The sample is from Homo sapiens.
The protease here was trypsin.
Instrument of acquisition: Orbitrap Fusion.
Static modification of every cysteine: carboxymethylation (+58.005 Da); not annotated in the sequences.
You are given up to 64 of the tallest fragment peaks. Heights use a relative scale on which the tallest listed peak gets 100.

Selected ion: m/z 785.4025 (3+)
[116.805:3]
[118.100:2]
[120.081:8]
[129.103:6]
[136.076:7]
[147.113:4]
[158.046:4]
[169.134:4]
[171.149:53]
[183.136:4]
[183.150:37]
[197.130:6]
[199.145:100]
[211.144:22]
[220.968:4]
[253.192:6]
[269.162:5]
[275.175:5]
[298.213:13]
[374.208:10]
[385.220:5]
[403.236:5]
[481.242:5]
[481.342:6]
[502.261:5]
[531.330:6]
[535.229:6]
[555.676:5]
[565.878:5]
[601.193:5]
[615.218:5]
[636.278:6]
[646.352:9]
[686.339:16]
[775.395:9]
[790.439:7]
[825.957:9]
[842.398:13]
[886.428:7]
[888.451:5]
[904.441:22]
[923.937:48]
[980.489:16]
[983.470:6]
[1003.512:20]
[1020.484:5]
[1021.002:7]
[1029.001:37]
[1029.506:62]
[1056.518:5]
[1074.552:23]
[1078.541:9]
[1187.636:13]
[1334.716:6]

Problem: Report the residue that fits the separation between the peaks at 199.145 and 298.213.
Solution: The gap equals 99.068 and corresponds to valine (V), which has a residue mass of 99.068.

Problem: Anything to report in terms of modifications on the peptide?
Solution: The answer is no.

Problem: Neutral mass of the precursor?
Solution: The value is 2353.186 Da, the product of (m/z − 1.00728) and 3.

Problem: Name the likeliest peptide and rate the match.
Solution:
1. VVVPIYCTSFLAVEEDKQQK (99%)

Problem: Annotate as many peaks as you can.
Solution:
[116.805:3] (?)
[118.100:2] (?)
[120.081:8] (immonium F)
[129.103:6] (y1-H2O)
[136.076:7] (immonium Y)
[147.113:4] (y1)
[158.046:4] (?)
[169.134:4] (VP-CO internal)
[171.149:53] (a2)
[183.136:4] (?)
[183.150:37] (PI-CO internal)
[197.130:6] (VP internal)
[199.145:100] (b2)
[211.144:22] (PI internal)
[220.968:4] (?)
[253.192:6] (?)
[269.162:5] (?)
[275.175:5] (y2)
[298.213:13] (b3)
[374.208:10] (PIY internal)
[385.220:5] (y3-H2O)
[403.236:5] (y3)
[481.242:5] (?)
[481.342:6] (?)
[502.261:5] (y8++)
[531.330:6] (y4)
[535.229:6] (PIYC internal)
[555.676:5] (?)
[565.878:5] (?)
[601.193:5] (?)
[615.218:5] (?)
[636.278:6] (PIYCT internal)
[646.352:9] (y5)
[686.339:16] (y17+++)
[775.395:9] (y6)
[790.439:7] (?)
[825.957:9] (?)
[842.398:13] (y14++)
[886.428:7] (y7-H2O)
[888.451:5] (?)
[904.441:22] (y7)
[923.937:48] (y15++)
[980.489:16] (y16++)
[983.470:6] (?)
[1003.512:20] (y8)
[1020.484:5] (y17-NH3++)
[1021.002:7] (?)
[1029.001:37] (y17++)
[1029.506:62] (y17++ iso1)
[1056.518:5] (y9-H2O)
[1074.552:23] (y9)
[1078.541:9] (y18++)
[1187.636:13] (y10)
[1334.716:6] (y11)